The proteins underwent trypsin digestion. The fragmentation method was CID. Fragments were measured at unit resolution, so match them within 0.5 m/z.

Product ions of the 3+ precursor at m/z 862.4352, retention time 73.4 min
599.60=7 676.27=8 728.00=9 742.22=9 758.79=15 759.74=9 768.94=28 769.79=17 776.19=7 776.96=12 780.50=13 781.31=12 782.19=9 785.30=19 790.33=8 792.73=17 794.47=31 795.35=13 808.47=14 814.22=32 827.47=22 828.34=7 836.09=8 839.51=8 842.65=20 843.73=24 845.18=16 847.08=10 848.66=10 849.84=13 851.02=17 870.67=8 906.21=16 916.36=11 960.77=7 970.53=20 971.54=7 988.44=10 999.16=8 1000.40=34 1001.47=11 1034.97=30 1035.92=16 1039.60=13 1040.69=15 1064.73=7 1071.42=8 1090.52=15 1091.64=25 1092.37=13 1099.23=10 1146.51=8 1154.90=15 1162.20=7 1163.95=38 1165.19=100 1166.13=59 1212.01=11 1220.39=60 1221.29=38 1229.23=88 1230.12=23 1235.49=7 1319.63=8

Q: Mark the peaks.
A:
y12++: 742.22
y13++: 792.73
y15++: 906.21
y18++: 1091.64
y19++: 1165.19
y20++: 1229.23
b18++: 1099.23
b19++: 1163.95
b19+++: 776.19
b20++: 1220.39
b7-H2O: 870.67
y16++ or b16++: 970.53
y17++ or b17++: 1034.97

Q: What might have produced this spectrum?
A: KQFLEELLTTQCDRFSQEEIK (confidence 99%)

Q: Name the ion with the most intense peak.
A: Identity of m/z 1165.19: y19++ - the last 19 residues (FLEELLTTQCDRFSQEEIK), charge 2+.